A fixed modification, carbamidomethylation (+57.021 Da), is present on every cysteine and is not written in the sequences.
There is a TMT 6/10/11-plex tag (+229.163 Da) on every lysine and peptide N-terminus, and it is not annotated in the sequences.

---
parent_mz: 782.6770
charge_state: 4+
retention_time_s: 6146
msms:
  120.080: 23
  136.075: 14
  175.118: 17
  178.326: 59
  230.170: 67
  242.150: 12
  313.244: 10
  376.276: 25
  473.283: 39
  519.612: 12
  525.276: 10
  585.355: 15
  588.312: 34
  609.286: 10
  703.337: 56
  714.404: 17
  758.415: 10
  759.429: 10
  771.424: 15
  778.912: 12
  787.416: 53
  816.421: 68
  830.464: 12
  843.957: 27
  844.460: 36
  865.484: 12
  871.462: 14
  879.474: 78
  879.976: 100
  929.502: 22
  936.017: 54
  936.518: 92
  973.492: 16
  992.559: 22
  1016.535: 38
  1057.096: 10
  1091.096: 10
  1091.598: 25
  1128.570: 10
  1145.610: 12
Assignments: 175.118 -> y1 | 473.283 -> y4 | 588.312 -> y5 | 703.337 -> y6 | 816.421 -> y7 | 929.502 -> y8 | 1016.535 -> y9 | 585.355 -> b3 | 714.404 -> b4 | 771.424 -> b5 | 787.416 -> b10^2 | 843.957 -> b11^2 | 879.474 -> b12^2 | 936.017 -> b13^2 | 992.559 -> b14^2 | 1091.096 -> b16-18^2 | 1091.598 -> b16-17^2 | 242.150 -> internal LQ | 230.170 -> whole tag | 844.460 -> b11^2+i | 879.976 -> b12^2+i | 936.518 -> b13^2+i
Proposed peptide: LNQEGSDNEKIALLQSLLDDANLR
Estimated probability: 99%
Next best: none close
Modified residues: only the fixed ones; Elemental formula: C128[13C]8H229N35[15N]2O46; Cleavages seen: 15 of 23; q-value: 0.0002; Protein match: Protein Hook homolog 3 (HOOK3, Q86VS8); Position in protein: 479-502; Taxon: Homo sapiens; Order not fixed by the main ion series: L1-Q3, S6-K10, A21-L23

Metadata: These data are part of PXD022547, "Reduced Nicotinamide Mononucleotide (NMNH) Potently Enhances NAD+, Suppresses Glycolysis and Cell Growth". The sample originates from Homo sapiens. Recorded for this sample: material: cultured cells. Protease used: trypsin. Spectra were recorded on Orbitrap Fusion Lumos using HCD fragmentation.